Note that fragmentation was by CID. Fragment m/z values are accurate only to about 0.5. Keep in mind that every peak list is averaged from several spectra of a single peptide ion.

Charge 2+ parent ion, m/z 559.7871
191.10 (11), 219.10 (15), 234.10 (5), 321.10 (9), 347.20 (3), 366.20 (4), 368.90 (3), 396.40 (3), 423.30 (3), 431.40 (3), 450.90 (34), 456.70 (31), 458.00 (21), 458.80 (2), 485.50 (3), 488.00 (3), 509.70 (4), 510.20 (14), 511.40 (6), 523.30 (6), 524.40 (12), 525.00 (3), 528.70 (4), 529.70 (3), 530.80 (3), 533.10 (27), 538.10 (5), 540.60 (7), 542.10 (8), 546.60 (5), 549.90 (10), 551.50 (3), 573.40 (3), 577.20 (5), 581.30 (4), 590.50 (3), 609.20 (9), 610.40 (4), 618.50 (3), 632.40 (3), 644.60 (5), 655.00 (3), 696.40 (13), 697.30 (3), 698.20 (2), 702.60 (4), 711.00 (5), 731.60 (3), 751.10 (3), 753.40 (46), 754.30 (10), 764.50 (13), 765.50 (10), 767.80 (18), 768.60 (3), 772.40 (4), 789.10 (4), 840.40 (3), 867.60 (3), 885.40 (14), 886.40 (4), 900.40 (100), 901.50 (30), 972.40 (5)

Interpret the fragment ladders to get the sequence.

The precursor's neutral mass is 1117.560 Da, given m/z 559.7871 and charge 2+.

Reading the y ions from the C-terminus, with water plus a proton (19.018) as the start:
y2 234.10: +215.08 = perhaps K/Q + S, or N + T (order unknown)
y3 347.20: +113.10 = L/I
y4 510.20: +163.00 = Y
y5 696.40: +186.20 = W
y6 753.40: +57.00 = G
y7 900.40: +147.00 = F
Step from the last y ion to MH+: 218.17 = perhaps A + F, or A + M(+15.99), or C + D, or M + S (order unknown)

Reading from the N-terminal end, the b series starts at a proton (1.007):
b2 219.10: +218.09 = perhaps A + F, or A + M(+15.99), or C + D, or M + S (order unknown)
b3 366.20: +147.10 = F
b4 423.30: +57.10 = G
b5 609.20: +185.90 = W
b6 772.40: +163.20 = Y
b7 885.40: +113.00 = L/I
b8 972.40: +87.00 = S
(MH+ - H2O) less the final b ion: 128.16 = K/Q

Combined: <218.09>FGWYLS(K/Q). These steps give only the mass of each gap. L stands for leucine or isoleucine, which have the same mass.

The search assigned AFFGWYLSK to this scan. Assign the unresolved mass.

218.09 = AF (calculated 218.106)
Calculated mass 1117.560 Da; observed 1117.560 Da.

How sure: very high
Assigned peaks:
a2: 191.10
b2: 219.10
y2: 234.10
y3: 347.20
b3: 366.20
b4: 423.30
y7²⁺: 450.90
y4: 510.20
y4 13C: 511.40
y8²⁺: 524.40
a5: 581.30
b5: 609.20
y5: 696.40
y5 13C: 697.30
y6: 753.40
b6: 772.40
b7: 885.40
b7 13C: 886.40
y7: 900.40
y7 13C: 901.50
b8: 972.40